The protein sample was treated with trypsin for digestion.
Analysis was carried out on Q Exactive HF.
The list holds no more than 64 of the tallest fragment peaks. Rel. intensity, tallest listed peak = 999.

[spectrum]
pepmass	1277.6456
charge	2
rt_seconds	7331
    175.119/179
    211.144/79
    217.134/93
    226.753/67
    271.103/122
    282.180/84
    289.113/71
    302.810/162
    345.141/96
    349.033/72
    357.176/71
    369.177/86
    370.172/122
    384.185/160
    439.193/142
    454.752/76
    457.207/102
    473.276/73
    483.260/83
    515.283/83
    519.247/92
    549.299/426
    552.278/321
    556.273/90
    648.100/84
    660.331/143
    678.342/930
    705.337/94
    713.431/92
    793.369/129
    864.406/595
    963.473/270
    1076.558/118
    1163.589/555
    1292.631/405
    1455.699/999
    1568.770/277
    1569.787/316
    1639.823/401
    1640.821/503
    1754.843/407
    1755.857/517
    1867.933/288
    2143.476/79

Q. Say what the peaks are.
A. y1 175.119 | y5 549.299 | y6 678.342 | y7 793.369 | y8 864.406 | y9 963.473 | y10 1076.558 | y11 1163.589 | y12 1292.631 | y13 1455.699 | y14 1568.770 | y15 1639.823 | y16 1754.843 | y17 1867.933 | y6-18 660.331 | b7-18 556.273 | int(SGGS) 289.113 | y14 13C 1569.787 | y15 13C 1640.821 | y16 13C 1755.857

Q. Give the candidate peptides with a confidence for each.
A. VSVSGGSLIDALYESLVADESLSSR
Reliability: secure

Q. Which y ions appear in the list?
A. y1, y5, y6, y7, y8, y9, y10, y11, y12, y13, y14, y15, y16 and y17.